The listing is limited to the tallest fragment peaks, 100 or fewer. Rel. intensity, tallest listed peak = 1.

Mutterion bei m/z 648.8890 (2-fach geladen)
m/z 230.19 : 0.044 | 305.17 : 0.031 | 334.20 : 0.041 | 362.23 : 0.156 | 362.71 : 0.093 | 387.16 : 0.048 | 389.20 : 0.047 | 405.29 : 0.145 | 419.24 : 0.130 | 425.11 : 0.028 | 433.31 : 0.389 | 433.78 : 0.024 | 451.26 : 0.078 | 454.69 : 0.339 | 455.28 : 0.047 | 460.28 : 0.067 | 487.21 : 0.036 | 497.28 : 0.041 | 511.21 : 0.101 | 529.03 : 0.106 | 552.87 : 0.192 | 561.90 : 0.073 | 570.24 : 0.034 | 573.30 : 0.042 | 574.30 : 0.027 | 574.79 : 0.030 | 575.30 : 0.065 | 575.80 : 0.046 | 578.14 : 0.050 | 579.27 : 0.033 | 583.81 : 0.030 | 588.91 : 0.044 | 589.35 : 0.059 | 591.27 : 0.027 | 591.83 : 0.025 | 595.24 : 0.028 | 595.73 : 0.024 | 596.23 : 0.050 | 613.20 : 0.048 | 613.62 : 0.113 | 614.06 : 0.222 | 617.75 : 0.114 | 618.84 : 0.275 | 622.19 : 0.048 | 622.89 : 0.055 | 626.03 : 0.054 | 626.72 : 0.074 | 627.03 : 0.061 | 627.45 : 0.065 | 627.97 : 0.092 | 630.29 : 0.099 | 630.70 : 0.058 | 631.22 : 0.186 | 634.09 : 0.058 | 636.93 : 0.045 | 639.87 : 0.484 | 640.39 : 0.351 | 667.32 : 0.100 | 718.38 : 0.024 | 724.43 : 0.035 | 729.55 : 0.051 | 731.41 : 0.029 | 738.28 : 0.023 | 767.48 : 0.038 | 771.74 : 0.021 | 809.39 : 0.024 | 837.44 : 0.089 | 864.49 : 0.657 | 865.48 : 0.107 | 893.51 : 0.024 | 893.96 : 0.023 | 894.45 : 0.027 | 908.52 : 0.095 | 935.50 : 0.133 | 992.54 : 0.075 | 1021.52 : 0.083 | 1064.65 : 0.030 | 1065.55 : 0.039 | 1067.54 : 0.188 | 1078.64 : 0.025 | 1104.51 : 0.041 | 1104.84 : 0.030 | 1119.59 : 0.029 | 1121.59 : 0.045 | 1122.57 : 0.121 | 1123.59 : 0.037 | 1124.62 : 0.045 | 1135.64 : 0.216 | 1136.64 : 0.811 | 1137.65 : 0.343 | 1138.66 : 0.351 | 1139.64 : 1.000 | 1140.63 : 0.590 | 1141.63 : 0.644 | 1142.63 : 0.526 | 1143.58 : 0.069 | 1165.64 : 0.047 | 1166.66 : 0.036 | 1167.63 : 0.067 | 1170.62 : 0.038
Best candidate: (+304.21)-GAPHGLALTR
Estimated probability: 99%
Mods: a TMTpro tag on the N-terminus
Molecular formula: C51[13C]7H98N16[15N]2O15
Monoisotopic mass: 1295.7635 Da
Error: -0.0 ppm
Backbone bonds with an ion: 9 of 9
Measured neutral mass: 1295.763 Da
Peak labels: a1 (334.20); b1 (362.23); b5++ (362.71); y3 (389.20); a2 (405.29); b6++ (419.24); b2 (433.31); b7++ (454.69); y4 (460.28); y5 (573.30); y6 (630.29); precursor-H2O++ (639.87); b4 (667.32); b5 (724.43); y7 (767.48); b6 (837.44); y8 (864.49); y8 M+1 (865.48); b7 (908.52); y9 (935.50); b8 (1021.52); b9 (1122.57); b9 M+1 (1123.59)

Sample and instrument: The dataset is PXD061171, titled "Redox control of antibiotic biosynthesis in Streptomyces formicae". The sample is from Streptomyces formicae. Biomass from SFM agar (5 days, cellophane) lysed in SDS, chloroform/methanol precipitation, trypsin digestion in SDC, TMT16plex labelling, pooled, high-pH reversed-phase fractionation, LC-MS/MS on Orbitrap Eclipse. Conditions of this sample: material: whole-cell biomass; medium: SFM agar; time: 5 days growth. Protein digestion was performed with trypsin. Which instrument and fragmentation? Orbitrap Eclipse and CID. MS2 resolution: low (0.5 m/z tolerance).